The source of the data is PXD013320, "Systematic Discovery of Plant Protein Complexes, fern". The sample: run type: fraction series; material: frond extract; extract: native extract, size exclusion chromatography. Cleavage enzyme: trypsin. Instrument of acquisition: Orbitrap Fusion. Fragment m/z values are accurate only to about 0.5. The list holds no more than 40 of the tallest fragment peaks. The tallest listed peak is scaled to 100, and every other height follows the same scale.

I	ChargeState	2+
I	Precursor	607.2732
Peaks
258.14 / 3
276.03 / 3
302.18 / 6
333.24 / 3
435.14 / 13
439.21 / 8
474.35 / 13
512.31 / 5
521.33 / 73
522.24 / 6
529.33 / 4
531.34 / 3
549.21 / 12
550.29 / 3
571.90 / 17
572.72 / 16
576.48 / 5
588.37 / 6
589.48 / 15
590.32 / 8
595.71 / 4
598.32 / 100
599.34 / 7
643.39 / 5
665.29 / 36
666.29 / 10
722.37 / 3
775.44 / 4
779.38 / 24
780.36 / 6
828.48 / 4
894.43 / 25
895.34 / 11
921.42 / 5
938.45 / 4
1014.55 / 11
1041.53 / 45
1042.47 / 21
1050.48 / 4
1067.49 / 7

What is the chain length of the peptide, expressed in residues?
10 amino acid residues.

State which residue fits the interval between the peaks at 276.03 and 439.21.
Difference 163.18, in line with tyrosine (Y) (residue mass 163.06).

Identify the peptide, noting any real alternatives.
ATFDNPEYEK (confident, 99%)

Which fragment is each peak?
y2 276.03 | y3 439.21 | y5 665.29 | y5++ 333.24 | y6 779.38 | y7 894.43 | y8 1041.53 | y8++ 521.33 | y9++ 571.90 | b4 435.14 | b5 549.21 | b7 775.44 | b8 938.45 | b9 1067.49 | y2-H2O 258.14 | y8-H2O++ 512.31 | b3-H2O 302.18 | b5-H2O 531.34 | b8-NH3 921.42 | b9-NH3 1050.48 | precursor-H2O++ 598.32 | y5 isotope 666.29 | y6 isotope 780.36 | y7 isotope 895.34 | y8 isotope 1042.47

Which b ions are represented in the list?
b4, b5, b7, b8 and b9.

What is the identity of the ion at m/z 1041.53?
m/z 1041.53 = y8; the last 8 residues (FDNPEYEK), charge 1+.